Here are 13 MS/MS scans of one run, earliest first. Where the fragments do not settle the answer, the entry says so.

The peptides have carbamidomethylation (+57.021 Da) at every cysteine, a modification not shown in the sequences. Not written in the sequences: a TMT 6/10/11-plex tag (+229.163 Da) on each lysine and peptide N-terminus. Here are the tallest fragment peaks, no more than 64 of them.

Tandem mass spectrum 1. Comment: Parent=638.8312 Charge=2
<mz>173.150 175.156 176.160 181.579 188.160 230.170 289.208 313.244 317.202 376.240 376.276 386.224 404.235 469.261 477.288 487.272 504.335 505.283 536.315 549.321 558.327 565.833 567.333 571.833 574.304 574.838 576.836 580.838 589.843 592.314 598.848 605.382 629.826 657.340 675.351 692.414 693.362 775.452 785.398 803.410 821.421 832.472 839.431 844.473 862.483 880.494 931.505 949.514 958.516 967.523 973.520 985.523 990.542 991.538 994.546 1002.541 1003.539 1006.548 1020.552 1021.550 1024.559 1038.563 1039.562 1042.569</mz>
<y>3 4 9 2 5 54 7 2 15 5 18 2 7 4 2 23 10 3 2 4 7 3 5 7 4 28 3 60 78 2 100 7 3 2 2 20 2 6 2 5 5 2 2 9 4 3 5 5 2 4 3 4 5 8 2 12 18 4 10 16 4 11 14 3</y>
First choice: SST[+79.9663]STQK, more likely than not; alternatively SSTS[+79.9663]TQK, less likely; alternatively SSTST[+79.9663]QK, less likely
Peak identities, assuming the first: 230.170 -> intact tag, 289.208 -> a1, 317.202 -> b1, 376.240 -> a2, 376.276 -> y1, 386.224 -> b2-H2O, 404.235 -> b2, 487.272 -> b3-H3PO4, 504.335 -> y2, 574.304 -> b4-H3PO4, 589.843 -> precursor-H3PO4(2+), 605.382 -> y3, 629.826 -> precursor-H2O(2+), 675.351 -> b5-H3PO4, 692.414 -> y4, 775.452 -> y5-H3PO4, 803.410 -> b6-H3PO4, 862.483 -> y6-H3PO4

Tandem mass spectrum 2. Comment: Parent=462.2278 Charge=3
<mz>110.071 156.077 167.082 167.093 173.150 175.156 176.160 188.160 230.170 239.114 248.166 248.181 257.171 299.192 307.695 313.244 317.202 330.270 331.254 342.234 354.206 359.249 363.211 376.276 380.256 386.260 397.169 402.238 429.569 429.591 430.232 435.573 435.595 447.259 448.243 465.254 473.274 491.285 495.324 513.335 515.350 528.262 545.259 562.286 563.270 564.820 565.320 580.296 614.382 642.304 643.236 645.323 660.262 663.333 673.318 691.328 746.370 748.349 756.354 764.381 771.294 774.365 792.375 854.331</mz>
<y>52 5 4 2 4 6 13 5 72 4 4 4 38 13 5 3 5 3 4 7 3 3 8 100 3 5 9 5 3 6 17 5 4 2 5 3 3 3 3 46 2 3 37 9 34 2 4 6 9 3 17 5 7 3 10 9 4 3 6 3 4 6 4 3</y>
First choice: S[+79.9663]MDQTHK, almost certain
Mods: phosphorylation on S1; Molecular formula: C49[13C]8H96N13[15N]2O20PS
Peak identities: 110.071 -> immonium H, 230.170 -> intact tag, 239.114 -> internal TH, 257.171 -> y2(2+), 307.695 -> y3(2+), 359.249 -> y1-NH3, 363.211 -> y4-NH3(2+), 376.276 -> y1, 397.169 -> b1, 429.569 -> precursor-H3PO4(3+), 430.232 -> b2-H3PO4, 495.324 -> y2-H2O, 513.335 -> y2, 545.259 -> b3-H3PO4, 614.382 -> y3, 643.236 -> b3, 673.318 -> b4-H3PO4, 771.294 -> b4, 774.365 -> b5-H3PO4, 854.331 -> b5-H2O

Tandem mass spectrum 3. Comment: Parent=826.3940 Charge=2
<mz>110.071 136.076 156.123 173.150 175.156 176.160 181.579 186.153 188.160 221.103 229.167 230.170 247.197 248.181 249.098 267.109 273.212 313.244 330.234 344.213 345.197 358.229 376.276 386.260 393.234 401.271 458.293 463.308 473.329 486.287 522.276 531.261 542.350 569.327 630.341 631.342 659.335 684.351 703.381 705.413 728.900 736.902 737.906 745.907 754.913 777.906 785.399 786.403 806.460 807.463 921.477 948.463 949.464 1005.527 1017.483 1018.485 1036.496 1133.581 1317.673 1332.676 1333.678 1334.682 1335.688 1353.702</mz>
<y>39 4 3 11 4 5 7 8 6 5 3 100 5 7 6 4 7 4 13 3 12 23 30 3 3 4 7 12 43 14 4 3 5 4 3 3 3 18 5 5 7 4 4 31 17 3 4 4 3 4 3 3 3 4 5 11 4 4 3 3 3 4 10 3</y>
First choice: QQM[+15.9949]DTYS[+79.9663]PK, almost certain
Mods: oxidation on M3 and phosphorylation on S7; Molecular formula: C62[13C]8H113N14[15N]2O25PS
Peak identities: 136.076 -> immonium Y, 230.170 -> intact tag, 330.234 -> a1, 358.229 -> b1, 376.276 -> y1, 458.293 -> a2, 473.329 -> y2, 486.287 -> b2, 542.350 -> y3-H3PO4, 569.327 -> b3-CH4SO, 684.351 -> b4-CH4SO, 705.413 -> y4-H3PO4, 785.399 -> b5-CH4SO, 806.460 -> y5-H3PO4, 921.477 -> y6-H3PO4, 948.463 -> b6-CH4SO

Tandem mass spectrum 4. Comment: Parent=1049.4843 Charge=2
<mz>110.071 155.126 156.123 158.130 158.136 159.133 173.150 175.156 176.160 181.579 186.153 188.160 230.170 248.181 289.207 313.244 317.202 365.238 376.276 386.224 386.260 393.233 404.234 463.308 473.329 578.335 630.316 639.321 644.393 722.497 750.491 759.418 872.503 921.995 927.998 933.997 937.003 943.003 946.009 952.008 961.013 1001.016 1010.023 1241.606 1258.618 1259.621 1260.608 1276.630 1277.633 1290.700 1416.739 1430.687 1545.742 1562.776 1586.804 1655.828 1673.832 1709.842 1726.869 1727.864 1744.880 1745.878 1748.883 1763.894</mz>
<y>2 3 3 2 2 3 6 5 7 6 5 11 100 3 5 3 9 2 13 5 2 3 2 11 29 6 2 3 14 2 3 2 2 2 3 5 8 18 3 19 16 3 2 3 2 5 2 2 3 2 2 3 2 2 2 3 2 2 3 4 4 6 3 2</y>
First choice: SST[+79.9663]GS[+79.9663]SSSRLDGNPK, less likely; alternatively SSTGS[+79.9663]S[+79.9663]SSRLDGNPK, less likely; alternatively SSTGS[+79.9663]SSS[+79.9663]RLDGNPK, less likely; alternatively SST[+79.9663]GSS[+79.9663]SSRLDGNPK, less likely
Peak identities, assuming the first: 230.170 -> intact tag, 289.207 -> a1, 317.202 -> b1, 376.276 -> y1, 386.224 -> b2-H2O, 404.234 -> b2, 473.329 -> y2, 644.393 -> y4, 759.418 -> y5, 872.503 -> y6

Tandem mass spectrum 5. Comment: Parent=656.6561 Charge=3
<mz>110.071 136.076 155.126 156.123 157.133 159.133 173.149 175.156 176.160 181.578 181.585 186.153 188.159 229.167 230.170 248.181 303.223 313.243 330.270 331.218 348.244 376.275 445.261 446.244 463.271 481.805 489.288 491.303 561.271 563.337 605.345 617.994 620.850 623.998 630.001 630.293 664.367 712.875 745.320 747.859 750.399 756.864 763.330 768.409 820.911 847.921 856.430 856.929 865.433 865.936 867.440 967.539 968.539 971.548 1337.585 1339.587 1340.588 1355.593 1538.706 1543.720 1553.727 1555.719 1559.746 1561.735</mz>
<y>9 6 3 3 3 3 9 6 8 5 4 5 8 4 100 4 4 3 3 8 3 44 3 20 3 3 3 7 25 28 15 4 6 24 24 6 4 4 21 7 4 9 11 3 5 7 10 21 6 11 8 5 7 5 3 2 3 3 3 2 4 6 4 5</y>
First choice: TDDS[+79.9663]DYKNDK, almost certain
Mods: phosphorylation on S4; Molecular formula: C72[13C]12H134N16[15N]3O32P
Peak identities: 136.076 -> immonium Y, 230.170 -> intact tag, 303.223 -> a1, 331.218 -> b1, 376.275 -> y1, 446.244 -> b2, 481.805 -> y4(2+), 491.303 -> y2, 561.271 -> b3, 563.337 -> y5(2+), 605.345 -> y3, 620.850 -> y6(2+), 623.998 -> precursor-H3PO4(3+), 630.293 -> b4-H3PO4, 712.875 -> y8-H3PO4(2+), 745.320 -> b5-H3PO4, 747.859 -> b9-H3PO4(2+), 750.399 -> internal DYKN

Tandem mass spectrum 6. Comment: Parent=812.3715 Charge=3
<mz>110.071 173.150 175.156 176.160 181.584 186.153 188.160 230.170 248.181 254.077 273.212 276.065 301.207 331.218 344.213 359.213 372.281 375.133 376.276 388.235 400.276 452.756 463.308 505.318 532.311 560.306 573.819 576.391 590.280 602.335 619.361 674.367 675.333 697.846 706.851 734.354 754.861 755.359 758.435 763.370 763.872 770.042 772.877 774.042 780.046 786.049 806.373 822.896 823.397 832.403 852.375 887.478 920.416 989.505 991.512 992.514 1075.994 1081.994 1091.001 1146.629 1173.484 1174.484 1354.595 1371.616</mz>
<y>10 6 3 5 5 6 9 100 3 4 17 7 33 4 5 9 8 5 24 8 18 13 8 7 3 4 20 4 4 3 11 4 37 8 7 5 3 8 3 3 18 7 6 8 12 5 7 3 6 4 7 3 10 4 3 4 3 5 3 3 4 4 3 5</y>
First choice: AVCDMNS[+79.9663]SDIEERNEK, about even; alternatively AVCDMNSS[+79.9663]DIEERNEK, about even
Peak identities, assuming the first: 230.170 -> intact tag, 273.212 -> a1, 301.207 -> b1, 372.281 -> a2, 375.133 -> internal VCD, 376.276 -> y1, 388.235 -> y4(2+), 400.276 -> b2, 452.756 -> y5(2+), 505.318 -> y2, 532.311 -> a3, 560.306 -> b3, 573.819 -> y7(2+), 602.335 -> y3-NH3, 619.361 -> y3, 675.333 -> b4, 758.435 -> y4-NH3, 806.373 -> b5, 887.478 -> y5-NH3, 920.416 -> b6, 1146.629 -> y7

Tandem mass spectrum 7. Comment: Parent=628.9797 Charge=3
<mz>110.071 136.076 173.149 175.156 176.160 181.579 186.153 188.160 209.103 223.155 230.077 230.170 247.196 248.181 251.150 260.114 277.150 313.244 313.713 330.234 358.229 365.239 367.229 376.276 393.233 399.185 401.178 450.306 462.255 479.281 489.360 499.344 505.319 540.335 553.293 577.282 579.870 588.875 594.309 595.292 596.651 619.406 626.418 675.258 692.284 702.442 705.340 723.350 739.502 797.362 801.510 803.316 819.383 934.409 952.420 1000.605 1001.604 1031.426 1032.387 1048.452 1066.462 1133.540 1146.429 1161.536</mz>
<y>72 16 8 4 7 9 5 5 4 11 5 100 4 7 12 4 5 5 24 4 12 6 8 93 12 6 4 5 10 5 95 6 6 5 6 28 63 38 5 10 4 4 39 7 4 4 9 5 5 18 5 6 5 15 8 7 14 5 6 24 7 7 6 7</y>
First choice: YS[+79.9663]DQNDNLHLK, almost certain
Mods: phosphorylation on S2; Molecular formula: C73[13C]8H128N19[15N]2O28P
Peak identities: 110.071 -> immonium H, 136.076 -> immonium Y, 223.155 -> internal LH-CO, 230.077 -> internal ND, 230.170 -> intact tag, 251.150 -> internal LH, 313.713 -> y3(2+), 365.239 -> a1, 376.276 -> y1, 393.233 -> b1, 462.255 -> b2-H3PO4, 489.360 -> y2, 577.282 -> b3-H3PO4, 626.418 -> y3, 675.258 -> b3, 705.340 -> b4-H3PO4, 739.502 -> y4, 803.316 -> b4, 819.383 -> b5-H3PO4, 934.409 -> b6-H3PO4, 1032.387 -> b6, 1048.452 -> b7-H3PO4, 1146.429 -> b7, 1161.536 -> b8-H3PO4

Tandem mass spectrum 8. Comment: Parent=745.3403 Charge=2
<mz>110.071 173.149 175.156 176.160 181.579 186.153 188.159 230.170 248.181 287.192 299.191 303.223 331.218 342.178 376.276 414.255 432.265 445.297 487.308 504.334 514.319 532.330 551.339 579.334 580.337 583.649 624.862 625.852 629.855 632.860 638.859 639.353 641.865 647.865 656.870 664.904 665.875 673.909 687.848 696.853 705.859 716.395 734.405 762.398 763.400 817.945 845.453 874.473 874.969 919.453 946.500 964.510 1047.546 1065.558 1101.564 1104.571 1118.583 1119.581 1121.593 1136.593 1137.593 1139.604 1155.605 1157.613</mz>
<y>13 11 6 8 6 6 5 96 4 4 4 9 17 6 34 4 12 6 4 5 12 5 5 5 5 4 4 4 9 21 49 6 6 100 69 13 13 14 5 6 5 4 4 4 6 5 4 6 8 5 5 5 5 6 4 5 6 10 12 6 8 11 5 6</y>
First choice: TTFS[+79.9663]NSS[+79.9663]K, more likely than not; alternatively TTFS[+79.9663]NS[+79.9663]SK, less likely
Peak identities, assuming the first: 230.170 -> intact tag, 303.223 -> a1, 331.218 -> b1, 376.276 -> y1, 414.255 -> b2-H2O, 432.265 -> b2, 445.297 -> y2-H3PO4, 532.330 -> y3-H3PO4, 551.339 -> a3, 579.334 -> b3, 762.398 -> b5-H3PO4

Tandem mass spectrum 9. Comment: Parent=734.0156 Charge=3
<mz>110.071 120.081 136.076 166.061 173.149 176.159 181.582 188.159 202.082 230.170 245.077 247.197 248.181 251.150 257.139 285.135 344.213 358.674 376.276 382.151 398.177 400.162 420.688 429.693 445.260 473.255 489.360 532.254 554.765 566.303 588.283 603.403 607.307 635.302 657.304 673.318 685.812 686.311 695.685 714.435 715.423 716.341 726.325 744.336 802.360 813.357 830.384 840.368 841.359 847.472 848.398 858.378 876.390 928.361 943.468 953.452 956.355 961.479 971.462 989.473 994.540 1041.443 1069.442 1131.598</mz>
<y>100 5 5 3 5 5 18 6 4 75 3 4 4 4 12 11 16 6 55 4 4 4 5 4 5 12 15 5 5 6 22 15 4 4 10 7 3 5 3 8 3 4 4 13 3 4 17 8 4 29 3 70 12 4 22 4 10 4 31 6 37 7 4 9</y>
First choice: NEDS[+79.9663]SNIHFDENIK, more likely than not; alternatively NEDSS[+79.9663]NIHFDENIK, less likely
Peak identities, assuming the first: 110.071 -> immonium H, 120.081 -> immonium F, 202.082 -> internal SN, 230.170 -> intact tag, 245.077 -> internal ED, 251.150 -> internal IH, 257.139 -> internal HF-CO, 285.135 -> internal HF, 344.213 -> b1, 376.276 -> y1, 400.162 -> internal HFD, 445.260 -> a2, 473.255 -> b2, 489.360 -> y2, 554.765 -> b8-H3PO4(2+), 566.303 -> y7(2+), 588.283 -> b3, 603.403 -> y3, 657.304 -> b4-H3PO4, 685.812 -> b10-H3PO4(2+), 686.311 -> b10-H3PO4(2+) isotope, 714.435 -> y4-H2O, 715.423 -> y4-NH3, 744.336 -> b5-H3PO4, 847.472 -> y5, 858.378 -> b6-H3PO4, 928.361 -> a6, 956.355 -> b6, 971.462 -> b7-H3PO4, 994.540 -> y6, 1041.443 -> a7, 1069.442 -> b7, 1131.598 -> y7

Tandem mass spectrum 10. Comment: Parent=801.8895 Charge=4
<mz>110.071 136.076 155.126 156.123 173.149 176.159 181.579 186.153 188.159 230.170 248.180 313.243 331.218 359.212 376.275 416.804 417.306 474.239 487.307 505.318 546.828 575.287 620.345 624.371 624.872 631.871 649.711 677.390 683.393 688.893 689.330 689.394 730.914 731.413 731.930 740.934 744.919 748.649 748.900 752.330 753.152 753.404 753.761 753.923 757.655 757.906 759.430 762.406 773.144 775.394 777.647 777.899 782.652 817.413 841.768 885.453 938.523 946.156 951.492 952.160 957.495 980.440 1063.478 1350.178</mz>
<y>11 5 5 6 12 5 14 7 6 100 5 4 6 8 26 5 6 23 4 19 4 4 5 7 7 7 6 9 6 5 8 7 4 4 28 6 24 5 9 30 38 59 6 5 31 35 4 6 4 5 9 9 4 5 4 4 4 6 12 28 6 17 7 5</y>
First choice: EDYDIDT[+79.9663]KET[+79.9663]EGVNKDEK, almost certain
Mods: phosphorylation on T7 and phosphorylation on T10; Molecular formula: C120[13C]16H220N26[15N]4O53P2
Peak identities: 136.076 -> immonium Y, 230.170 -> intact tag, 331.218 -> a1, 359.212 -> b1, 376.275 -> y1, 474.239 -> b2, 487.307 -> y2-H2O, 505.318 -> y2, 620.345 -> y3, 624.371 -> y7(2+), 624.872 -> y7(2+) isotope, 688.893 -> y8(2+), 689.394 -> y8(2+) isotope, 752.330 -> b4, 775.394 -> b9-H3PO4(2+), 980.440 -> b6, 1063.478 -> b7-H3PO4

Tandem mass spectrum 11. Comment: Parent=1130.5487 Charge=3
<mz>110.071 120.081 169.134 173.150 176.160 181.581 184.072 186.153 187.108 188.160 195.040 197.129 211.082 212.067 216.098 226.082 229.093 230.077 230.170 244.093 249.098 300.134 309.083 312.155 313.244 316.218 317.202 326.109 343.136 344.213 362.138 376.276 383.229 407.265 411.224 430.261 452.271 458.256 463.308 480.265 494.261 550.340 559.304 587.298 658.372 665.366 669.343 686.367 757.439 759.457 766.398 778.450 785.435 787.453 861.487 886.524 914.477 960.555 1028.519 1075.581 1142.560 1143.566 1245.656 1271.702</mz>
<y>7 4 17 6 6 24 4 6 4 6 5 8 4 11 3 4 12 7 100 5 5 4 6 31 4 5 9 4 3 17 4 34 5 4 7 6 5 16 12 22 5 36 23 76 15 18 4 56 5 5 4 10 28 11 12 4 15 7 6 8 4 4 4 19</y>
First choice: NNEVVENNNNDNNNNIPVDVM[+15.9949]IDSSK, almost certain
Mods: oxidation on M21; Molecular formula: C132[13C]8H227N39[15N]2O54S
Peak identities: 169.134 -> internal PV-CO, 197.129 -> internal PV, 216.098 -> internal NE-CO, 226.082 -> internal NE-H2O, 229.093 -> internal NN, 230.077 -> internal ND, 230.170 -> intact tag, 244.093 -> internal NE, 312.155 -> internal PVD, 316.218 -> a1, 343.136 -> internal NNN, 344.213 -> b1, 362.138 -> internal DVM[+15.9949], 376.276 -> y1, 411.224 -> internal PVDV, 430.261 -> a2, 458.256 -> b2, 463.308 -> y2, 550.340 -> y3, 559.304 -> a3, 587.298 -> b3, 658.372 -> a4, 665.366 -> y4, 669.343 -> b4-NH3, 686.367 -> b4, 757.439 -> a5, 778.450 -> y5, 785.435 -> b5, 861.487 -> y6-CH4SO, 914.477 -> b6, 960.555 -> y7-CH4SO, 1028.519 -> b7, 1075.581 -> y8-CH4SO, 1142.560 -> b8, 1143.566 -> b8 isotope, 1271.702 -> y10-CH4SO

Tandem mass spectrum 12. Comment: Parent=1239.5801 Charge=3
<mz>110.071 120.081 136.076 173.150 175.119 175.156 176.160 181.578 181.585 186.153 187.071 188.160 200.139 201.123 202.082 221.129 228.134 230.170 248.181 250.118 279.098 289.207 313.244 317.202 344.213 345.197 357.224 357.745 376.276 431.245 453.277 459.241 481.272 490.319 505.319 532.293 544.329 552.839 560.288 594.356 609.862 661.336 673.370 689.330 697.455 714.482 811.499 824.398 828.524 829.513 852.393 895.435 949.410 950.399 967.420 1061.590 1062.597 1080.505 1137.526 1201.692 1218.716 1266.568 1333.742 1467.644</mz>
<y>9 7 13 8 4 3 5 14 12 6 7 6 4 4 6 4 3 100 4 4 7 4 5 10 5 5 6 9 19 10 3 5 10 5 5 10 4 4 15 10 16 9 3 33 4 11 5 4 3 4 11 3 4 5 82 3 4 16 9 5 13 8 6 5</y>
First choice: SNEEYDIGESNIEATFEENNYLNKLS[+79.9663]R, almost certain
Mods: phosphorylation on S26; Molecular formula: C151[13C]8H245N38[15N]2O60P
Peak identities: 120.081 -> immonium F, 136.076 -> immonium Y, 175.119 -> y1, 187.071 -> internal GE, 200.139 -> internal NI-CO, 202.082 -> internal SN, 228.134 -> internal NI, 230.170 -> intact tag, 279.098 -> internal YD, 289.207 -> a1, 317.202 -> b1, 357.224 -> y3-H3PO4, 357.745 -> y4-H3PO4(2+), 431.245 -> b2, 532.293 -> a3, 552.839 -> y7-H3PO4(2+), 560.288 -> b3, 609.862 -> y8-H3PO4(2+), 661.336 -> a4, 689.330 -> b4, 714.482 -> y4-H3PO4, 824.398 -> a5, 828.524 -> y5-H3PO4, 852.393 -> b5, 949.410 -> b6-H2O, 950.399 -> b6-NH3, 967.420 -> b6, 1080.505 -> b7, 1137.526 -> b8, 1218.716 -> y8-H3PO4, 1266.568 -> b9, 1467.644 -> b11

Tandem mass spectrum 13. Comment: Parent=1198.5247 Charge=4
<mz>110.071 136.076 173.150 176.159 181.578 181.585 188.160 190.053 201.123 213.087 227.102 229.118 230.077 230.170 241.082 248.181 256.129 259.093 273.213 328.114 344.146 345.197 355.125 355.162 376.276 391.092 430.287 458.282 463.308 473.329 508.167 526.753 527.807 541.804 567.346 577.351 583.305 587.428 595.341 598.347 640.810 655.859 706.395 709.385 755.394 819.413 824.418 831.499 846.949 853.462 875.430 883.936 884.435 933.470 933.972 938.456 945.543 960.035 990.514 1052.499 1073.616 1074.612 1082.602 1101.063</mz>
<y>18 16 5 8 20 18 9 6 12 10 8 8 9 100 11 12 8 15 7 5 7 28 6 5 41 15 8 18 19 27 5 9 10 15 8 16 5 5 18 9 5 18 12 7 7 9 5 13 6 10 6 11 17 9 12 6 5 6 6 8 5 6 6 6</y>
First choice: KEDNHIDS[+79.9663]EEEVLYNDDIDLEEDQES[+79.9663]DTFENSK, about even; alternatively KEDNHIDS[+79.9663]EEEVLY[+79.9663]NDDIDLEEDQESDTFENSK, less likely; alternatively KEDNHIDS[+79.9663]EEEVLYNDDIDLEEDQESDT[+79.9663]FENSK, less likely
Peak identities, assuming the first: 110.071 -> immonium H, 136.076 -> immonium Y, 230.170 -> intact tag, 344.146 -> internal DDI, 376.276 -> y1, 463.308 -> y2, 508.167 -> internal YNDD, 541.804 -> b5(2+), 577.351 -> y3, 587.428 -> b1, 598.347 -> b6(2+), 655.859 -> b7(2+), 706.395 -> y4, 819.413 -> b10-H3PO4(2+), 831.499 -> b3, 853.462 -> y5, 883.936 -> b11-H3PO4(2+), 884.435 -> b11-H3PO4(2+) isotope, 933.470 -> b12-H3PO4(2+), 933.972 -> b12-H3PO4(2+) isotope, 945.543 -> b4, 1082.602 -> b5

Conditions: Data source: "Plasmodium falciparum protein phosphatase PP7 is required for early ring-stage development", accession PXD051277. The sample was prepared from Plasmodium falciparum 3D7. Experimental condition: strain: 3D7 DiCre PP7-HA:loxP; material: schizonts (saponin-lysed parasite pellet); medium: RPMI 1640 with Albumax II in human erythrocytes; extract: SMOAC phosphopeptide enrichment, basic reversed-phase fractionation; tmt channels: vehicle (DMSO) vs rapamycin-induced PP7 disruption, 5 each; fraction: fraction 4. For digestion, trypsin was used. The instrument in this experiment was Orbitrap Eclipse; ions were fragmented by HCD.